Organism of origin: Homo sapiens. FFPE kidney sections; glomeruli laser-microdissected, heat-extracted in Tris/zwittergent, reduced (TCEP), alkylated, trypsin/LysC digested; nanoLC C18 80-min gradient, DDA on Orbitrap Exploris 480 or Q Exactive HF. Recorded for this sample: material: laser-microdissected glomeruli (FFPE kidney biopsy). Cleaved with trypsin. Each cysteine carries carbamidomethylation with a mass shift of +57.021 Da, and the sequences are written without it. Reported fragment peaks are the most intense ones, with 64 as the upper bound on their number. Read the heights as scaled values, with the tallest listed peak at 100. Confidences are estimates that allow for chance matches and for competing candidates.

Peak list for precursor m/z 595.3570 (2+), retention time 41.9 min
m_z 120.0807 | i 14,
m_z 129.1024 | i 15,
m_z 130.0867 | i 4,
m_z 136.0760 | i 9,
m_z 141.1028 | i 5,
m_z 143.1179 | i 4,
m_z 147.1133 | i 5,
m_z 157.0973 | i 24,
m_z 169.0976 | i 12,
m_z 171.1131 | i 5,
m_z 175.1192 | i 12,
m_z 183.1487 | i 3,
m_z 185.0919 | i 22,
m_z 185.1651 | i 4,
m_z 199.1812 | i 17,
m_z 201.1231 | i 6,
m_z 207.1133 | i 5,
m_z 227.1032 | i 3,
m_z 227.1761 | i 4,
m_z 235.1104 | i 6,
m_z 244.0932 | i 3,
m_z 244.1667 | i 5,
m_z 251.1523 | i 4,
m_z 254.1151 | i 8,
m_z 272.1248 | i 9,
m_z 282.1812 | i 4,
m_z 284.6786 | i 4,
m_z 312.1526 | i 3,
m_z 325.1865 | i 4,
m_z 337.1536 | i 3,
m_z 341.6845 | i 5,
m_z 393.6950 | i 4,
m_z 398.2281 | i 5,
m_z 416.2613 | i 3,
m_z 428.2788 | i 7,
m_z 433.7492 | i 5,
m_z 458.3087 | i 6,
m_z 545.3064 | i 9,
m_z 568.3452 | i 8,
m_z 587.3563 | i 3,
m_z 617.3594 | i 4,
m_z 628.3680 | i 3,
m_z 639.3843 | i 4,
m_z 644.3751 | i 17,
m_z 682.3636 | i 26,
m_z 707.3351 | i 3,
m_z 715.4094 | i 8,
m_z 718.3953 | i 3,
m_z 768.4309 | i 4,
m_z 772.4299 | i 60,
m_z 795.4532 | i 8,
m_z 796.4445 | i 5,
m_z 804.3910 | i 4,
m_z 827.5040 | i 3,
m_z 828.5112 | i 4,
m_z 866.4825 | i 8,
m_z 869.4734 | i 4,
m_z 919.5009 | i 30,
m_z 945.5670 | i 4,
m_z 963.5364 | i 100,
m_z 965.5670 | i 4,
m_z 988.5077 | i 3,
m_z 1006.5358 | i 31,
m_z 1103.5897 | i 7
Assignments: 175.1192 -> y1, 416.2613 -> y3, 545.3064 -> y4, 682.3636 -> y5, 341.6845 -> y5(2+), 795.4532 -> y6, 398.2281 -> y6(2+), 866.4825 -> y7, 433.7492 -> y7(2+), 963.5364 -> y8, 227.1761 -> b2, 199.1812 -> a2, 282.1812 -> internal-LPA
Interpretation: LLPAIHEQLR
How sure: confident, 99%
Alternatives: nothing close
Modifications: none; Elemental formula: C54H92N16O14; Share of listed intensity explained: 33%; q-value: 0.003; Precursor neutral mass: 1188.699 Da; Stretches of unproven order: Q8-L9